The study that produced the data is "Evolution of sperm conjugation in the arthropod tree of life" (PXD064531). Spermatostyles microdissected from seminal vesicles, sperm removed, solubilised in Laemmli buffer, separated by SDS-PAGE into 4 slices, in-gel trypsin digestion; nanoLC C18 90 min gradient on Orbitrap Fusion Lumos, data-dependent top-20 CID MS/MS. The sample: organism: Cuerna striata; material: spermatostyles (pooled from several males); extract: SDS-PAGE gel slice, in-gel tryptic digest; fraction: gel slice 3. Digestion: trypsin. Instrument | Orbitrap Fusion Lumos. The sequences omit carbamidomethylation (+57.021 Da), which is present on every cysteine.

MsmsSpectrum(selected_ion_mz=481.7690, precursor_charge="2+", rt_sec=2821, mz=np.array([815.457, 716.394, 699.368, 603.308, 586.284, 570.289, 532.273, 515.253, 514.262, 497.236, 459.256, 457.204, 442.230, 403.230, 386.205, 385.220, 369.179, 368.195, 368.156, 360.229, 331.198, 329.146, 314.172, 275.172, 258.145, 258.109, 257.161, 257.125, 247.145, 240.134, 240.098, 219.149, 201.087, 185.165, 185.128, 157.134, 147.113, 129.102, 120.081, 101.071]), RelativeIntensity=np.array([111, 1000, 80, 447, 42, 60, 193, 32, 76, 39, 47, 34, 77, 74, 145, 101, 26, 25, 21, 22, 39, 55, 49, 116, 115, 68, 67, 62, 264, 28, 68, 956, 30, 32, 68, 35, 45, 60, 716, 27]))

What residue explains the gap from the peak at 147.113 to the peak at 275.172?
The observed gap, 128.059, agrees with the residue mass of glutamine (Q), 128.059.

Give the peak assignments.
  147.11 y(1) +K
  275.17 y(2) +Q
  403.23 y(3) +Q
  532.27 y(4) +E
  603.31 y(5) +A
  716.39 y(6) +L
  815.46 y(7) +V
  247.15 b(2) +FV
  360.23 b(3) +L
  129.10 y(1)-H2O
  257.16 y(2)-H2O
  258.15 y(2)-NH3
  385.22 y(3)-H2O
  386.21 y(3)-NH3
  514.26 y(4)-H2O
  586.28 y(5)-NH3
  699.37 y(6)-NH3
  219.15 a(2)
  157.13 LA-CO internal
  185.13 LA internal
  201.09 AE internal
  240.10 EQ-H2O internal
  257.13 QQ internal
  258.11 EQ internal
  314.17 LAE internal
  329.15 AEQ internal
  442.23 LAEQ internal
  457.20 AEQQ internal
  101.07 imm Q
  120.08 imm F

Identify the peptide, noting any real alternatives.
#1 FVLAEQQK | 0.99

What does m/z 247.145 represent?
At m/z 247.145: b(2), corresponding to the first 2 residues (FV), charge 1+.

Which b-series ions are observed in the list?
b2 and b3.

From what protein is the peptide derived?
Fructose-1,6-bisphosphatase isozyme 2 (g.32599, A0A1B6FUN3, Cuerna arida), residues 18 to 25; the same sequence is also encoded elsewhere (other genes: 1).